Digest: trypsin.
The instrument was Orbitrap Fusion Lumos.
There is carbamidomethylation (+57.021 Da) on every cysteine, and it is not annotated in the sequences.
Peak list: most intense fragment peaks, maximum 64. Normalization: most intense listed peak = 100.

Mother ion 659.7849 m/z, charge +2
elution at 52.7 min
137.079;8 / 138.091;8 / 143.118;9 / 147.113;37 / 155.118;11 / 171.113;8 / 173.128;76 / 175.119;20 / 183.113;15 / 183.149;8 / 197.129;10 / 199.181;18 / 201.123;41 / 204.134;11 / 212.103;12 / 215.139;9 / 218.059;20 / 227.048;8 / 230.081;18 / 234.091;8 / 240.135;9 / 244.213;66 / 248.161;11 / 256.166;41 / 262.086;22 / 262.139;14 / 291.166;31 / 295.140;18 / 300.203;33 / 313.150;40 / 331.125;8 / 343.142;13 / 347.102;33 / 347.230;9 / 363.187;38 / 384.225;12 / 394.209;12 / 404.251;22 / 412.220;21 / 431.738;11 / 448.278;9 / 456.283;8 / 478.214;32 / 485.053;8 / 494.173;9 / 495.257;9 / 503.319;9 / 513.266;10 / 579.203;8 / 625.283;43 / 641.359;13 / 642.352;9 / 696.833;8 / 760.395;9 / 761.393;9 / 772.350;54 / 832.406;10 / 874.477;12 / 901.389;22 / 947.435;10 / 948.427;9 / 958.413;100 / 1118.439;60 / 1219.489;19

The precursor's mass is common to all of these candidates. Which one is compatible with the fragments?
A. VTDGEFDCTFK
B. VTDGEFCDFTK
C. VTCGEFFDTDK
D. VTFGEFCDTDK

VTCGEFFDTDK, labeled C. How many b and y ions match? 4 for A, 5 for B, 11 for C and 7 for D.

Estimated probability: 99%
Ion assignments: 958.413 (y8); 173.128 (a2); 1118.439 (y9); 772.350 (y6); 625.283 (y5); 201.123 (b2); 363.187 (y3); 147.113 (y1); 347.102 (internal CGE); 478.214 (y4); 262.086 (internal TC); 901.389 (y7); 218.059 (internal CG); 1219.489 (y10); 183.113 (b2-H2O); 262.139 (y2); 343.142 (b3-H2O); 494.173 (internal CGEF); 234.091 (internal TC-CO)